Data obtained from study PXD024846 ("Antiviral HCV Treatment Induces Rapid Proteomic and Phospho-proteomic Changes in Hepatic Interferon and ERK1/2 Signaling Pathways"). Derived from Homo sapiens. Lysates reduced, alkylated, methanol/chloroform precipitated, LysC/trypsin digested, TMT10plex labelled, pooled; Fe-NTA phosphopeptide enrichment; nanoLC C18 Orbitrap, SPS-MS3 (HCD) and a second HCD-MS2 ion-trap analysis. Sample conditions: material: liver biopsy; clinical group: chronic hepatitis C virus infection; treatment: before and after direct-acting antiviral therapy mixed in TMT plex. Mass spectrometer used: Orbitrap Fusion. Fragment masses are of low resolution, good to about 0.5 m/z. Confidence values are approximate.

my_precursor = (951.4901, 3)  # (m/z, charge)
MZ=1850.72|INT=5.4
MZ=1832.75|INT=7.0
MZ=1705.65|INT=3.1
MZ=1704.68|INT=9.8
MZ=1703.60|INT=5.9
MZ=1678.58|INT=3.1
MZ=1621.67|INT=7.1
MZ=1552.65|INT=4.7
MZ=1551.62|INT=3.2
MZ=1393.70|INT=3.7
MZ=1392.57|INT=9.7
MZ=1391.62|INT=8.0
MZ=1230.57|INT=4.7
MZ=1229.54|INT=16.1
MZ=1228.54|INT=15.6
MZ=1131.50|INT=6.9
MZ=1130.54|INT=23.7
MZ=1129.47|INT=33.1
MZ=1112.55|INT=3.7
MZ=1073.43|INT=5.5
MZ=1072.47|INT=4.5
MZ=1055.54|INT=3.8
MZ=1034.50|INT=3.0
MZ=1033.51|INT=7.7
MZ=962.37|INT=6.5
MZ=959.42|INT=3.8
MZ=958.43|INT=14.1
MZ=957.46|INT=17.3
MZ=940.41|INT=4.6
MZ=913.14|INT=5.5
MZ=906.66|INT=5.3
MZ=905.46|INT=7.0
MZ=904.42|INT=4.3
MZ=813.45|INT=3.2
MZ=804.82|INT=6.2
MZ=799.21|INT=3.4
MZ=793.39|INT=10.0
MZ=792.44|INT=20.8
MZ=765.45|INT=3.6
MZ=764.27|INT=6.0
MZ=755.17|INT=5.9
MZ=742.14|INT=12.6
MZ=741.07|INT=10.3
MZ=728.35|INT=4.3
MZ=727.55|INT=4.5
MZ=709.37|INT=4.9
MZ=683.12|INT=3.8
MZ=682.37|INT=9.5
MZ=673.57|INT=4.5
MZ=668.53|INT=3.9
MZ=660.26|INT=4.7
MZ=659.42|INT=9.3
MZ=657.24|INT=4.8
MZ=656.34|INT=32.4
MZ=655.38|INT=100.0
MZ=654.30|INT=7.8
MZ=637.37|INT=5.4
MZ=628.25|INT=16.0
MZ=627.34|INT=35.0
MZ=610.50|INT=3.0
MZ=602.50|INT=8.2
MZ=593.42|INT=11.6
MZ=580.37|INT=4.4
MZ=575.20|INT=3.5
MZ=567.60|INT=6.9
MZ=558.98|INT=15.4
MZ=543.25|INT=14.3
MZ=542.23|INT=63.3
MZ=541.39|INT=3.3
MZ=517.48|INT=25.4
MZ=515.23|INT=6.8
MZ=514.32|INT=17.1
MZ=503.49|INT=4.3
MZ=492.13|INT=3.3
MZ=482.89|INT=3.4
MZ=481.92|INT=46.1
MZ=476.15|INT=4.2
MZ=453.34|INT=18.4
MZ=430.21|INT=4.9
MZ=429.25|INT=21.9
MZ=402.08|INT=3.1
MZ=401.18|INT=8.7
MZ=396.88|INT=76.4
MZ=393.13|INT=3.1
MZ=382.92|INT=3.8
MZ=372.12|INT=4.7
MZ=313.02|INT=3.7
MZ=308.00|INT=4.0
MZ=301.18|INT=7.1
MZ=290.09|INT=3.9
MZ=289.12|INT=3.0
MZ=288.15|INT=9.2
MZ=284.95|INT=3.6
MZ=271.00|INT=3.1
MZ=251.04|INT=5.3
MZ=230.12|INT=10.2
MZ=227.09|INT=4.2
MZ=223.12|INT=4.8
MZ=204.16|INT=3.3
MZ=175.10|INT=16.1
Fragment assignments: 175.10 (y1) | 288.15 (y2) | 401.18 (y3) | 514.32 (y4) | 627.34 (y5) | 957.46 (y8) | 1072.47 (y9) | 1129.47 (y10) | 1228.54 (y11) | 1391.62 (y12) | 1551.62 (y13) | 301.18 (b1) | 372.12 (b2) | 429.25 (b3) | 542.23 (b4) | 655.38 (b5) | 792.44 (b6) | 396.88 (b6^2) | 905.46 (b7) | 453.34 (b7^2) | 962.37 (b8) | 481.92 (b8^2) | 1033.51 (b9) | 517.48 (b9^2) | 940.41 (y8-NH3) | 1055.54 (y9-NH3) | 1112.55 (y10-NH3) | 637.37 (b5-H2O) | 558.98 (b10-H2O^2) | 602.50 (b11-H3PO4^2) | 682.37 (b12-H3PO4^2) | 813.45 (b14-H3PO4^2) | 402.08 (y3 13C) | 430.21 (b3 13C) | 515.23 (y4 13C) | 543.25 (b4 13C) | 628.25 (y5 13C) | 656.34 (b5 13C) | 793.39 (b6 13C) | 1034.50 (b9 13C) | 1130.54 (y10 13C)
Call: [TMT6plex]-AAGIIHLGATS[Phospho]C[Carbamidomethyl]YVGDNTDLIILR
P(correct): 0.55
Other candidates: [TMT6plex]-AAGIIHLGAT[Phospho]SC[Carbamidomethyl]YVGDNTDLIILR (confidence 0.45)
These differ only in where the modification sits.
Source protein: Adenylosuccinate lyase (ADSL, P30566) | Taxon: Homo sapiens